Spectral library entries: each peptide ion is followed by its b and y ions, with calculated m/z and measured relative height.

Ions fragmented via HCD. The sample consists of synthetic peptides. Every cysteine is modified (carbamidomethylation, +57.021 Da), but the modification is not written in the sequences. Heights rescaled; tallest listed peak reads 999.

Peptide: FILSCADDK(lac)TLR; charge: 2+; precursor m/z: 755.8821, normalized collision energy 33
175.119	259	y1
261.160	999	b2
288.203	76	y2
374.244	109	b3
389.251	116	y3
461.276	33	b4
589.367	405	y4
704.394	371	y5
819.421	424	y6
890.458	585	y7

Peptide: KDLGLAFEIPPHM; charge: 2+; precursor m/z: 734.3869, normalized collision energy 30
150.058	80	y1
244.129	100	b2
287.117	200	y2
357.213	80	b3
384.170	180	y3
414.235	40	b4
437.737	20	b8++
481.223	999	y4
494.279	20	b9++
527.319	110	b5
542.805	30	b10++
594.307	70	y5
598.356	90	b6
659.861	150	b12++
723.349	40	y6
745.424	50	b7
870.418	90	y7
874.467	140	b8
941.455	110	y8
987.551	290	b9
1054.539	30	y9
1084.604	40	b10
1111.560	50	y10
1224.645	30	y11
1339.672	20	y12

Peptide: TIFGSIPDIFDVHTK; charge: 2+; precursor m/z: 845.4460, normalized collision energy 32
147.113	10	y1
215.139	280	b2
248.160	40	y2
362.207	40	b3
385.219	220	y3
419.229	30	b4
484.288	140	y4
506.261	50	b5
536.277	110	y9++
599.315	50	y5
746.383	80	y6
859.467	100	y7
974.494	40	y8
1071.547	999	y9
1184.631	70	y10
1271.663	50	y11
1328.684	110	y12
1475.753	110	y13

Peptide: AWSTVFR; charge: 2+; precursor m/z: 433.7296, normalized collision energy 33
175.119	250	y1
258.124	140	b2
322.187	60	y2
421.256	60	y3
522.303	150	y4
609.336	999	y5
795.415	40	y6

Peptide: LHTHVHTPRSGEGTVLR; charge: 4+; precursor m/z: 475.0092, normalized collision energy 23
175.119	40	y1
251.150	270	b2
288.203	20	y2
294.666	10	b5++
352.198	20	b3
363.196	120	b6++
387.271	40	y3
413.720	80	b7++
437.237	270	y12+++
451.565	10	b12+++
462.246	10	b8++
470.260	200	y13+++
489.257	100	b4
515.946	60	y14+++
536.299	360	y10++
545.341	30	y5
549.629	999	y15+++
586.823	360	y11++
588.325	70	b5
595.315	350	y16+++
655.352	230	y12++
704.886	50	y13++
755.879	20	b14++
805.413	20	b15++

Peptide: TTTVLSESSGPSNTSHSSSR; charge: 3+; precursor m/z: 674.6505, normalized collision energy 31
175.119	80	y1
203.103	240	b2
262.151	70	y2
287.141	130	y5++
304.150	120	b3
349.183	150	y3
403.219	140	b4
436.215	260	y4
438.202	50	y8++
530.244	350	y10++
558.755	460	y11++
573.274	190	y5
602.271	490	y12++
645.787	490	y13++
660.306	290	y6
710.308	350	y14++
753.824	999	y15++
761.354	350	y7
810.366	789	y16++
859.901	90	y17++
875.397	150	y8
910.424	200	y18++
962.429	70	y9
1059.481	340	y10
1060.516	110	b11
1116.503	310	y11
1203.535	140	y12
1290.567	160	y13

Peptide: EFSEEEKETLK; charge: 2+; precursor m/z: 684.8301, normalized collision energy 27
147.113	450	y1
260.197	170	y2
277.118	310	b2
361.245	230	y3
364.150	70	b3
438.737	40	y7++
490.287	180	y4
493.193	50	b4
503.259	90	y8++
546.775	999	y9++
555.235	20	b9++
618.382	250	y5
620.309	559	y10++
622.235	40	b5
747.425	290	y6
751.278	50	b6
876.467	330	y7
879.373	20	b7
1005.510	200	y8
1008.416	60	b8
1092.542	649	y9
1109.463	70	b9
1222.547	80	b10
1239.610	10	y10

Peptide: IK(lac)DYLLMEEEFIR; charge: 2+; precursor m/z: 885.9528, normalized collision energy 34
175.119	302	y1
288.203	89	y2
314.207	349	b2
429.234	683	b3
435.271	150	y3
564.314	260	y4
592.298	185	b4
693.357	213	y5
705.382	71	b5
818.466	19	b6
822.399	289	y6
953.440	751	y7
1066.524	999	y8
1179.608	493	y9
1342.671	426	y10
1457.698	926	y11
1657.814	63	y12

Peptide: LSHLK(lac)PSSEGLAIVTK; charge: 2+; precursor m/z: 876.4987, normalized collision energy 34
147.113	321	y1
201.123	163	b2
248.160	278	y2
338.182	911	b3
347.229	250	y3
451.266	600	b4
460.313	93	y4
531.350	65	y5
554.785	184	b10++
611.327	146	b11++
646.846	176	b12++
651.382	757	b5
701.456	98	y7
776.441	157	y14++
917.530	74	y9
1101.615	999	y11
1108.563	229	b10
1221.647	140	b11
1292.684	353	b12
1301.731	384	y12
1405.769	126	b13
1414.815	104	y13
1504.837	72	b14

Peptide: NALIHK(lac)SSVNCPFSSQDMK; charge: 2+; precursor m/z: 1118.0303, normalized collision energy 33
147.113	151	y1
186.087	387	b2
278.153	351	y2
299.171	999	b3
393.180	146	y3
412.255	143	b4
549.314	332	b5
608.271	288	y5
695.303	348	y6
749.430	367	b6
836.462	179	b7
939.424	559	y8
968.948	206	y16++
1136.606	130	b10

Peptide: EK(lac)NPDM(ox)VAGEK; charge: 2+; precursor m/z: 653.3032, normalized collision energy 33
147.113	130	y1
276.155	36	y2
330.166	294	b2
333.177	194	y3
404.214	296	y4
431.702	299	y8++
444.209	135	b3
488.724	48	y9++
503.282	126	y5
541.262	8	b4
588.782	17	y10++
650.318	136	y6
765.345	139	y7
862.398	999	y8
902.392	11	b7
976.440	487	y9
1176.557	19	y10